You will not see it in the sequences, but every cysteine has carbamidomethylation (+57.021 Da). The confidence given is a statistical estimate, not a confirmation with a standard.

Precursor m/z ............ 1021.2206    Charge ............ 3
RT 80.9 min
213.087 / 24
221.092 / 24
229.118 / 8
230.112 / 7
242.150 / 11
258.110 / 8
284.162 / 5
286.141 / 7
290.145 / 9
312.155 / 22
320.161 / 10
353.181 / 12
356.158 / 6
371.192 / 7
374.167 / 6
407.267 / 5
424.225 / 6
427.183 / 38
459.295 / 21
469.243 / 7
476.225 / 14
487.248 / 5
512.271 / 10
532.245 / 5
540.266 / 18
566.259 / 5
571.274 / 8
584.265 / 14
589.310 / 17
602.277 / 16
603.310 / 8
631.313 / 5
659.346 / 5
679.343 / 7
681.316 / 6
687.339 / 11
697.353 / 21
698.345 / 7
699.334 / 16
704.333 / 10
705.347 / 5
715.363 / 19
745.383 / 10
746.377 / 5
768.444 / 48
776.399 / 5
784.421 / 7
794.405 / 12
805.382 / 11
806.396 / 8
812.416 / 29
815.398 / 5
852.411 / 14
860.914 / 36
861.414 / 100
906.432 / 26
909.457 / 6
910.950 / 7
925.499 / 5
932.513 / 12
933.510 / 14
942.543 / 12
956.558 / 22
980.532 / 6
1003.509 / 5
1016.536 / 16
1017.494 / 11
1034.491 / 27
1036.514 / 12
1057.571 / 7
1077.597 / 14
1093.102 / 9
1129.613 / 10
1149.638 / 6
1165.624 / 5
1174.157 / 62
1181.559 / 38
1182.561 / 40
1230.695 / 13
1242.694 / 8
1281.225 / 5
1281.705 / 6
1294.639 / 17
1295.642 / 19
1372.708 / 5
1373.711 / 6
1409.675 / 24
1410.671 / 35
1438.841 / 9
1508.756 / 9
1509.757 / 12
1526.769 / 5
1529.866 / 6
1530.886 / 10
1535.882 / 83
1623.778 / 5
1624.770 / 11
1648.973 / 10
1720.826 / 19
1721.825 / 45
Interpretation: DIGSQTLPDGSTIQLPPVLLGTLGNDPSKK
Chance of being right: 0.90
Mods: none | Molecular formula: C134H225N35O46 | Calculated monoisotopic mass: 3060.6343 Da | Mass error: +1.9 ppm | Cleavages seen: 14 of 29 | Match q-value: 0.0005 | Precursor neutral mass: 3060.640 Da
Ion assignments:
- 229.118: b2
- 286.141: b3
- 374.167: internal GSQT
- 407.267: internal LPPV
- 459.295: y4
- 571.274: internal PDGSTI
- 584.265: b6-H2O
- 602.277: b6
- 697.353: b7-H2O
- 698.345: b7-NH3
- 715.363: b7
- 745.383: y7
- 768.444: y15++
- 784.421: a8
- 794.405: b8-H2O
- 812.416: b8
- 1016.536: y10
- 1129.613: y11
- 1165.624: y23-NH3++
- 1174.157: y23++
- 1230.695: y24++
- 1242.694: y12
- 1281.225: y25++
- 1438.841: y14
- 1508.756: b15-H2O
- 1509.757: b15-NH3
- 1526.769: b15
- 1535.882: y15
- 1648.973: y16

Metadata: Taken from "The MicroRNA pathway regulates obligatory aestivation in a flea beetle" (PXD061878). Sample source (organism): Psylliodes chrysocephalus. Sample conditions: material: whole body, adult females (pool of 4). Enzymatic digestion was performed using trypsin. Instrument: Q Exactive (fragmentation by HCD).